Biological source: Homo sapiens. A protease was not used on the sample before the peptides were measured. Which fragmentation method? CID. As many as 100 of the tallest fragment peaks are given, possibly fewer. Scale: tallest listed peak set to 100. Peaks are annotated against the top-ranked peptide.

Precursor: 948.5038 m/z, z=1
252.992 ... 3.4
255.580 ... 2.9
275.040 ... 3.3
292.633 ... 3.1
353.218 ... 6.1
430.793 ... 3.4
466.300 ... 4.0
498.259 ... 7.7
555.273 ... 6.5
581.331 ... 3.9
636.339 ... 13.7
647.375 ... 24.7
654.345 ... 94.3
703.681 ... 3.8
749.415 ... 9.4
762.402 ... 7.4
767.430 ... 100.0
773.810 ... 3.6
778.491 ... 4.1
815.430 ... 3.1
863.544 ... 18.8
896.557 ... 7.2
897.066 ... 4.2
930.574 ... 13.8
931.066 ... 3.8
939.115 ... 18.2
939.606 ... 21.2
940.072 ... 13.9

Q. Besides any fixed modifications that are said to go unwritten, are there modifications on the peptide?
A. No reportable modification.

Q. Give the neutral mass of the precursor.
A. Neutral mass: 947.497 Da; formula: (m/z − 1.00728) × 1.

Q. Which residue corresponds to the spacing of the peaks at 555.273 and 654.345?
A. With a residue mass of 99.068, valine (V) matches the gap of 99.072.

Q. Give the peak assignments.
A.
353.218,internal PVGV
466.300,internal PVGVL
498.259,b5
555.273,b6
636.339,b7-H2O
647.375,y6
654.345,b7
749.415,b8-H2O
762.402,y7
767.430,b8

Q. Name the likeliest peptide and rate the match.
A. VSDPVGVLY
Reliability: 99%

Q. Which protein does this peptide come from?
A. JNK1/MAPK8-associated membrane protein (JKAMP, Q9P055), residues 108 to 116.

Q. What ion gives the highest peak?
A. Peak at m/z 767.430, assigned b8: the first 8 residues (VSDPVGVL), charge 1+.

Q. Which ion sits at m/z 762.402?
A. The peak at m/z 762.402 is assigned to y7, which represents the last 7 residues (DPVGVLY), charge 1+.